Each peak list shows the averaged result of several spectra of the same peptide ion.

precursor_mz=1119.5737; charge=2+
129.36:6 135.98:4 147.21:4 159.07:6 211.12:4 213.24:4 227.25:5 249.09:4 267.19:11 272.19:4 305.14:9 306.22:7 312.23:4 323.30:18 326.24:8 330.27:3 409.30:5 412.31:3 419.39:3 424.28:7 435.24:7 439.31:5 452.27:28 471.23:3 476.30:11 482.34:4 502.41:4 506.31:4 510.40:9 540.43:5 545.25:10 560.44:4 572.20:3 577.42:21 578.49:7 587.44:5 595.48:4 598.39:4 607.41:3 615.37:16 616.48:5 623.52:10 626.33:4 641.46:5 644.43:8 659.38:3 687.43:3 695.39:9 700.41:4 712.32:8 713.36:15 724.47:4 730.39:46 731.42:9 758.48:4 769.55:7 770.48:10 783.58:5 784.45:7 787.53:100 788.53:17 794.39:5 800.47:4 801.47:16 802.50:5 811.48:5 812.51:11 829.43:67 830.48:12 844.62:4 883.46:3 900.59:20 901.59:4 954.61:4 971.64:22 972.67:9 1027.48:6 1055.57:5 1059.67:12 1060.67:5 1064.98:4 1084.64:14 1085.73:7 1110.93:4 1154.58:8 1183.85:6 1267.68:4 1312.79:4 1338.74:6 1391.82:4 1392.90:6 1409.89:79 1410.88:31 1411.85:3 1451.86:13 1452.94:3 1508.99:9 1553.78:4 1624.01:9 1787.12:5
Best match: ANHEYDVPEVIALPITGGNTK (prob. 0.99)
Modified residues: none; Molecular formula: C99H156N26O33; Calculated monoisotopic mass: 2237.1328 Da; Matched intensity: 75%; Backbone bonds with an ion: 15 of 20; Order taken from the database: A1-H3, P14-I15, G18-T20
Annotation: y1 = 147.21; b3-H2O = 305.14; b3 = 323.30; y4 = 419.39; a4 = 424.28; b4-NH3 = 435.24; b4 = 452.27; y5 = 476.30; y6-NH3 = 560.44; y6 = 577.42; y6 M+1 = 578.49; a5 = 587.44; b5-NH3 = 598.39; b5 = 615.37; b5 M+1 = 616.48; b6-H2O = 712.32; b6-NH3 = 713.36; b6 = 730.39; b6 M+1 = 731.42; y8-H2O = 769.55; y8-NH3 = 770.48; y8 = 787.53; y8 M+1 = 788.53; a7 = 801.47; b7-H2O = 811.48; y16++ or b7-NH3 = 812.51; b7 = 829.43; b7 M+1 = 830.48; y9 = 900.59; y9 M+1 = 901.59; y10-NH3 = 954.61; y10 = 971.64; y10 M+1 = 972.67; a9 = 1027.48; b9 = 1055.57; y11 = 1084.64; y11 M+1 = 1085.73; b10 = 1154.58; y12 = 1183.85; b11 = 1267.68; y13 = 1312.79; b12 = 1338.74; y14-H2O = 1391.82; y14-NH3 = 1392.90; y14 = 1409.89; y14 M+1 = 1410.88; b13 = 1451.86; b13 M+1 = 1452.94; y15 = 1508.99; y16 = 1624.01; y17 = 1787.12

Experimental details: Origin (species): Zea mays. These are HCD spectra. Expect fragment mass errors of up to 0.5 m/z.